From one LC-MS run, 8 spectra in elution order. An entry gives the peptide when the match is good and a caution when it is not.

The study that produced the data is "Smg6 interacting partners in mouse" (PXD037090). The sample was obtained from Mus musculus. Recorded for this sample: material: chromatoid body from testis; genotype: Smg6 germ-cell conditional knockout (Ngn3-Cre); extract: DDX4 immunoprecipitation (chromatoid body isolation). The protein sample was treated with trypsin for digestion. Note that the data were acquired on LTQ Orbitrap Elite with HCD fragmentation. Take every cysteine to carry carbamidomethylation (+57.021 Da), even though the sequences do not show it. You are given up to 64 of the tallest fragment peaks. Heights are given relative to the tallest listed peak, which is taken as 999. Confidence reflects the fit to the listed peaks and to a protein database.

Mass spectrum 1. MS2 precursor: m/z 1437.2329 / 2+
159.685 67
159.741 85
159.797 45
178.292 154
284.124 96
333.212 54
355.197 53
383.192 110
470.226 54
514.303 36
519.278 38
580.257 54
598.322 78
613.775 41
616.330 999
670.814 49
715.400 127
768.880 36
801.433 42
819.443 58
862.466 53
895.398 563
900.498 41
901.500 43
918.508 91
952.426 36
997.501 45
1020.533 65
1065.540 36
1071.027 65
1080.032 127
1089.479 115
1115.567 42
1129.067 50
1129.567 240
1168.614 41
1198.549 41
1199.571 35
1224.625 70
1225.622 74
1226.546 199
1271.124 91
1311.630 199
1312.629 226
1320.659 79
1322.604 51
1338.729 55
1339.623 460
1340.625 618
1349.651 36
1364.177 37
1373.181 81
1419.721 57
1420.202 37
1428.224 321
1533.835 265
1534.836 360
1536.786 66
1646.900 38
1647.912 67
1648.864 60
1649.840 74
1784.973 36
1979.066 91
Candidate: RYMELSDGHHIPVLGFGTFVPGEVSK picked at isotope +1, probability 99%
Share of listed intensity explained: 75%
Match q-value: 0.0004
Species: Mus musculus
Peak assignments: 284.124 [int(PGE)] | 333.212 [y3+] | 383.192 [int(VPGE)] | 470.226 [int(PGEVS)] | 514.303 [int(PVLGF)] | 519.278 [y5+] | 580.257 [b4+] | 598.322 [y6-H2O+] | 616.330 [y6+] | 715.400 [y7+] | 862.466 [y8+] | 895.398 [b7+] | 952.426 [b8+] | 1020.533 [y10+] | 1071.027 [b19-NH3++] | 1089.479 [b9+] | 1129.067 [b20++] | 1129.567 [b20++ 13C] | 1198.549 [a10+] | 1224.625 [y12+] | 1225.622 [y12+ 13C] | 1226.546 [b10+] | 1311.630 [a11+] | 1312.629 [a11+ 13C] | 1322.604 [b11-NH3+] | 1339.623 [b11+] | 1340.625 [b11+ 13C] | 1428.224 [precursor-NH3++] | 1533.835 [y15+] | 1534.836 [y15+ 13C] | 1646.900 [y16+] | 1647.912 [y16+ 13C]

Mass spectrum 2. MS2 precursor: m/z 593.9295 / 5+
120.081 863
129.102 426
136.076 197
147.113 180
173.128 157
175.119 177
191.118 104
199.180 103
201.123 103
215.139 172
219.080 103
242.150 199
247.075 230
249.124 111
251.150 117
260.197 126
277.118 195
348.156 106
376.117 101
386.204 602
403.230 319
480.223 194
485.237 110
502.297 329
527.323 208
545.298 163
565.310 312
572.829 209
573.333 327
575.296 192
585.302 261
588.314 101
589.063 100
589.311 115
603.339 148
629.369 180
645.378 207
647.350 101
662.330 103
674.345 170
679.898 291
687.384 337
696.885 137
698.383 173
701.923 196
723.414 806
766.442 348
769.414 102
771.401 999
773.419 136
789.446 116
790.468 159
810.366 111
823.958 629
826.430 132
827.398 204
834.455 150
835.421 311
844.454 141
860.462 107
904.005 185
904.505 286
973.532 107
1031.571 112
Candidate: NGKDLGLAFEIPAHIKNQALFPACVLK picked at isotope +1, probability 90%
Share of listed intensity explained: 24%
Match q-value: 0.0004
Species: Mus musculus
Peak assignments: 120.081 [Imm-F] | 129.102 [y1-H2O+] | 147.113 [y1+] | 260.197 [y2+] | 565.310 [y10-NH3++] | 585.302 [b6+] | 687.384 [y6+] | 698.383 [b7+] | 769.414 [b8+] | 834.455 [y7+] | 844.454 [b16-NH3++] | 904.005 [y16++] | 904.505 [y16++ 13C]

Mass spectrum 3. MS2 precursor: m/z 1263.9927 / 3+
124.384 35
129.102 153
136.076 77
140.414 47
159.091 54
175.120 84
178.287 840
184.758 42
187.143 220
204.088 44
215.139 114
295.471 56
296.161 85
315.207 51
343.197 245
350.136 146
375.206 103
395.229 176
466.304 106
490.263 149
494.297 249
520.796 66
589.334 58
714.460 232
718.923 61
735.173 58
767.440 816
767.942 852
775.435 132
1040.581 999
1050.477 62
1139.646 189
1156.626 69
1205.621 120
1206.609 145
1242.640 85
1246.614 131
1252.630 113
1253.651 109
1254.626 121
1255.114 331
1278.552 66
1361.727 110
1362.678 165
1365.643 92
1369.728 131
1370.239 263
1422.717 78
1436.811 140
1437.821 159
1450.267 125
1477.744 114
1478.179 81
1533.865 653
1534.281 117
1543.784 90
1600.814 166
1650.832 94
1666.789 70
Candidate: TIQFVDWCPTGFKVGIN(+0.98)YQPPTVVPGGDLAKVQR picked at isotope +1, probability 65%; TIQFVDWCPTGFKVGINYQ(+0.98)PPTVVPGGDLAKVQR picked at isotope +1, probability 20%
Peak assignments, taking the likeliest candidate: 136.076 [Imm-Y] | 159.091 [Imm-W] | 175.120 [y1+] | 187.143 [a2+] | 215.139 [b2+] | 296.161 [int(PPT)] | 315.207 [a3+] | 343.197 [b3+] | 395.229 [int(PPTV)] | 490.263 [b4+] | 494.297 [int(PPTVV)] | 520.796 [y10++] | 589.334 [b5+] | 714.460 [y6+] | 718.923 [y14++] | 767.440 [y15++] | 767.942 [y15++ 13C] | 1040.581 [y10+] | 1050.477 [b8+] | 1139.646 [y11+] | 1361.727 [y26-NH3++] | 1370.239 [y26++] | 1436.811 [y14+] | 1437.821 [y14+ 13C] | 1450.267 [y27++] | 1533.865 [y15+] | 1534.281 [y28-H2O++] | 1600.814 [y29++]

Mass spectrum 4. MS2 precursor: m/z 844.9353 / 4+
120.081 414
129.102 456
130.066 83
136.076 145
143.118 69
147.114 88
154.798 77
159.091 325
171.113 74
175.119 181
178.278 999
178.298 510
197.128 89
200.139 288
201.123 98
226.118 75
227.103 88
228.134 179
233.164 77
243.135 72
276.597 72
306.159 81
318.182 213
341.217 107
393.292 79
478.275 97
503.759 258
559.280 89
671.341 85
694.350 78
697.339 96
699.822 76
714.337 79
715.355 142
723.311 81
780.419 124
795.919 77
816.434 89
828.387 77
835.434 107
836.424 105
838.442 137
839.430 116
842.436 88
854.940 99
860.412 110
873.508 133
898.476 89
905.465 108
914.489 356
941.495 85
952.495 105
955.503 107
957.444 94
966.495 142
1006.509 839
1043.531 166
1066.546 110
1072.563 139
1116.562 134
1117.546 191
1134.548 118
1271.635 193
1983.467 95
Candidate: NIIHGSDSVKSAEKEISLWFQPEELVEYK picked at isotope +1, probability 90%
Share of listed intensity explained: 41%
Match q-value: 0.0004
Species: Mus musculus
Peak assignments: 120.081 [Imm-F] | 129.102 [y1-H2O+] | 136.076 [Imm-Y] | 147.114 [y1+] | 159.091 [Imm-W] | 200.139 [a2+] | 228.134 [b2+] | 341.217 [b3+] | 478.275 [b4+] | 503.759 [y8++] | 559.280 [y9-NH3++] | 697.339 [int(PEELVE)] | 780.419 [y6+] | 854.940 [b16++] | 898.476 [b17++] | 905.465 [b9-H2O+] | 1006.509 [y8+] | 1116.562 [y9-H2O+] | 1117.546 [y9-NH3+] | 1134.548 [y9+]

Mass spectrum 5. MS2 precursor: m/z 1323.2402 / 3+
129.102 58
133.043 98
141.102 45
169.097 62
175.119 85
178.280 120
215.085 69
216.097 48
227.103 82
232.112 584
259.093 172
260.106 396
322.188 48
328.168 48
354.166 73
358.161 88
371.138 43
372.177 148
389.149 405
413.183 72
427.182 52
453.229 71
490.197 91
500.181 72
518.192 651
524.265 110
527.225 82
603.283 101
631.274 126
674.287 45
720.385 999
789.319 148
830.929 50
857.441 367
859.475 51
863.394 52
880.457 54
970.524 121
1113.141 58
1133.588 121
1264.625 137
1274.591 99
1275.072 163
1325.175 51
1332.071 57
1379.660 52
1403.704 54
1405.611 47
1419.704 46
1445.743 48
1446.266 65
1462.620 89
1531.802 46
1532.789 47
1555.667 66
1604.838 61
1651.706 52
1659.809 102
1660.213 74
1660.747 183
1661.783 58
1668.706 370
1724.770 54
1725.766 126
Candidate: CVEELPEWNFDGSSTFQSEGSNSDMYLHPVAMFR picked at isotope +1, probability 90%
Share of listed intensity explained: 78%
Species: Mus musculus
Peak assignments: 133.043 [a1+] | 175.119 [y1+] | 216.097 [int(QS)] | 227.103 [int(PE)] | 232.112 [a2+] | 259.093 [int(EE)] | 260.106 [b2+] | 322.188 [y2+] | 354.166 [int(EEL-H2O)] | 358.161 [int(VEE)] | 371.138 [b3-H2O+] | 372.177 [int(EEL)] | 389.149 [b3+] | 413.183 [int(PEW)] | 453.229 [y3+] | 490.197 [a4+] | 500.181 [b4-H2O+] | 518.192 [b4+] | 524.265 [y4+] | 527.225 [int(PEWN)] | 603.283 [a5+] | 631.274 [b5+] | 720.385 [y6+] | 789.319 [int(PEWNFD)] | 857.441 [y7+] | 970.524 [y8+] | 1133.588 [y9+] | 1264.625 [y10+] | 1332.071 [y24++] | 1379.660 [y11+] | 1405.611 [y25++] | 1462.620 [y26++] | 1555.667 [y27++] | 1660.213 [y29-NH3++] | 1668.706 [y29++] | 1724.770 [y15+] | 1725.766 [y15+ 13C]

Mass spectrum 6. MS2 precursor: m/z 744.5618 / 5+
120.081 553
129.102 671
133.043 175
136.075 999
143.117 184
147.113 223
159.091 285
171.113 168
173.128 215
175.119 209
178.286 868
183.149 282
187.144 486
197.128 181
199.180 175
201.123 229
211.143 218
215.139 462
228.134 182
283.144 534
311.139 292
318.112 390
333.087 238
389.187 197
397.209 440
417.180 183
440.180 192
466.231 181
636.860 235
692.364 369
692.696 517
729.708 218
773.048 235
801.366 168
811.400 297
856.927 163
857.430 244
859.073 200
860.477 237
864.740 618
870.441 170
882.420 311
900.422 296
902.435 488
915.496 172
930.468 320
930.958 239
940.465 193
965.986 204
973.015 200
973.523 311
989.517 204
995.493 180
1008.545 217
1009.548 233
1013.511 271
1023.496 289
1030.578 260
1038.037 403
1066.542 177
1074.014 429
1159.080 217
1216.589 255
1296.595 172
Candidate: MGEVPLADSILCDGLTDAFHNYHMGITAENVAKK picked at isotope +1, probability 90%
Share of listed intensity explained: 50%
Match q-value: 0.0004
Species: Mus musculus
Peak assignments: 120.081 [Imm-F] | 129.102 [y1-H2O+] | 133.043 [Imm-C(cam)] | 136.075 [Imm-Y] | 147.113 [y1+] | 318.112 [b3+] | 333.087 [int(CDG)] | 389.187 [a4+] | 397.209 [int(PLAD)] | 417.180 [b4+] | 773.048 [y21+++] | 811.400 [y22+++] | 856.927 [y15++] | 857.430 [y15++ 13C] | 860.477 [y8+] | 864.740 [y23+++] | 882.420 [b9-H2O+] | 900.422 [b9+] | 902.435 [y24+++] | 930.468 [y16++] | 965.986 [y17++] | 995.493 [b10-H2O+] | 1013.511 [b10+] | 1023.496 [y18++] | 1030.578 [y10+] | 1074.014 [y19++] | 1159.080 [y21++] | 1216.589 [y22++] | 1296.595 [y23++]

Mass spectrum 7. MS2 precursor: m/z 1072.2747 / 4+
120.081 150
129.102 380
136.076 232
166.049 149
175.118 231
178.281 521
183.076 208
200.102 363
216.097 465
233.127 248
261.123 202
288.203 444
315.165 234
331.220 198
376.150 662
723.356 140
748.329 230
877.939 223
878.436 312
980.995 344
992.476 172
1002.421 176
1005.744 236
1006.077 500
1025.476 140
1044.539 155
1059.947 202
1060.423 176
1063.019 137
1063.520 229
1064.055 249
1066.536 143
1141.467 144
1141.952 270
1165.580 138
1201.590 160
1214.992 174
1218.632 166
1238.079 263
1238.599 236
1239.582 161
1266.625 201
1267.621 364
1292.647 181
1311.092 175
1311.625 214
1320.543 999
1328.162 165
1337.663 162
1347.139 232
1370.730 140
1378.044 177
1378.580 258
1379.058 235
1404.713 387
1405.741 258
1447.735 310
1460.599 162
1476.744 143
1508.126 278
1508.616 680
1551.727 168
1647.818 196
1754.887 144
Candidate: TNVANFPGHSGPITSIAFSEN(+0.98)GYYLATAADDSSVKLWDLR, probability 80%; something else, probability 20%
Peak assignments: 120.081 [Imm-F] | 136.076 [Imm-Y] | 175.118 [y1+] | 216.097 [b2+] | 288.203 [y2+] | 315.165 [b3+] | 1025.476 [b10+] | 1063.019 [b21-H2O++] | 1063.520 [y19-H2O++] | 1218.632 [y10+] | 1238.079 [y22++] | 1292.647 [b13+] | 1311.625 [y23++] | 1347.139 [y24++] | 1404.713 [y12+] | 1647.818 [y15+]

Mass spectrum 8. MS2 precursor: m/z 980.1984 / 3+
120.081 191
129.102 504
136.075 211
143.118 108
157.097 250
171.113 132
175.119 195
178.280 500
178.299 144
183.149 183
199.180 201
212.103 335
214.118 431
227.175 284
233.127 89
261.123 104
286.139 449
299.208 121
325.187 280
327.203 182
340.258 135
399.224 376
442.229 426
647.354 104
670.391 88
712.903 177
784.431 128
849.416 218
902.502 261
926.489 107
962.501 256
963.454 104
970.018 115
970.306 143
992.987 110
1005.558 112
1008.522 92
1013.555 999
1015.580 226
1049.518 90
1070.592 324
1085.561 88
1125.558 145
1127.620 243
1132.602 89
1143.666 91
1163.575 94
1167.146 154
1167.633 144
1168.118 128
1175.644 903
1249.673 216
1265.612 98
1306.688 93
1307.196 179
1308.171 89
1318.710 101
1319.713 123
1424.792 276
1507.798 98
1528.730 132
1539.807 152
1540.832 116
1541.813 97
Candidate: (+43.01)-LGLDFPNLPYLIDGSHKITQSNAILR, probability 40%; something else, probability 60%
Peak assignments: 120.081 [Imm-F] | 129.102 [a1+] | 136.075 [Imm-Y] | 143.118 [int(GL-CO)] | 157.097 [b1+] | 171.113 [int(GL)] | 175.119 [y1+] | 199.180 [int(LI-CO)] | 212.103 [int(PN)] | 214.118 [b2+] | 227.175 [int(LI)] | 233.127 [int(PY-CO)] | 261.123 [int(PY)] | 286.139 [int(GLD)] | 299.208 [a3+] | 325.187 [int(PNL)] | 327.203 [b3+] | 399.224 [int(LIDG)] | 442.229 [b4+] | 712.903 [y13++] | 784.431 [y7-NH3+] | 902.502 [y8+] | 962.501 [b17++] | 1013.555 [y18++] | 1015.580 [y9+] | 1143.666 [y10+] | 1167.146 [y21-NH3++] | 1168.118 [b21-H2O++] | 1175.644 [y21++] | 1306.688 [y23++] | 1307.196 [y23++ 13C] | 1424.792 [y13+] | 1539.807 [y14+]